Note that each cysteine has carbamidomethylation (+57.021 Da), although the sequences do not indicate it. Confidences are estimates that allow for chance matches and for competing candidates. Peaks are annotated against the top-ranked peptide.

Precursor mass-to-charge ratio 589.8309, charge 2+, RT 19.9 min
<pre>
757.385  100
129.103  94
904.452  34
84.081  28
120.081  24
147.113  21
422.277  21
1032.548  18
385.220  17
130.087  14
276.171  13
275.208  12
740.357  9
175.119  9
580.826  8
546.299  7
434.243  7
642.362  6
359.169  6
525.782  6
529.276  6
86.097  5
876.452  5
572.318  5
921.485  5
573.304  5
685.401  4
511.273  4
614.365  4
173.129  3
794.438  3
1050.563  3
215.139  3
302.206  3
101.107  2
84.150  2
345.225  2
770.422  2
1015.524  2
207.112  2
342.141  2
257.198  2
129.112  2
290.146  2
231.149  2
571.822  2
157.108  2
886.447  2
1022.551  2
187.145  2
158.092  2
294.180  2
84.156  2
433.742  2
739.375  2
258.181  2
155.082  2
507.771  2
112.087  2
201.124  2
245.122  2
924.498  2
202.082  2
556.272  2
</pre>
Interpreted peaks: 147.11: y1 | 275.21: y2 | 422.28: y3 | 794.44: y7 | 1022.55: y9 | 385.22: b3 | 529.28: b5 | 642.36: b6 | 757.39: b7 | 904.45: b8 | 1032.55: b9 | 129.10: y1-H2O | 130.09: y1-NH3 | 257.20: y2-H2O | 258.18: y2-NH3 | 739.38: b7-H2O | 740.36: b7-NH3 | 886.45: b8-H2O | 1015.52: b9-NH3 | 507.77: b9-H2O++ | 129.11: a1 | 614.37: a6 | 580.83: p-H2O++ | 173.13: int(SL-CO) | 201.12: int(SL) | 276.17: int(FK) | 84.08: imm. K-NH3 | 86.10: imm. L/I | 101.11: imm. K | 112.09: imm. R-NH3 | 120.08: imm. F
Best candidate: RLDGSLDFKK (prob. 99%)
Theoretical neutral mass: 1177.6455 Da; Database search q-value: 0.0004; Residues the ladder does not order: L2-D3, G4-S5

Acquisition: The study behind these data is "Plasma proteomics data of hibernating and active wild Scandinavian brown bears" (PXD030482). Sample organism: Ursus arctos arctos. Plasma proteomics of wild subadult Scandinavian brown bears sampled during hibernation (winter) and in the active state (summer). Paired winter and summer samples from the same bears allow identification of proteins linked to hibernation physiology. The sample: material: blood plasma (EDTA); extract: 50K MWCO filter permeate. Protein cleavage by trypsin. Spectra were recorded on Q Exactive HF using HCD fragmentation.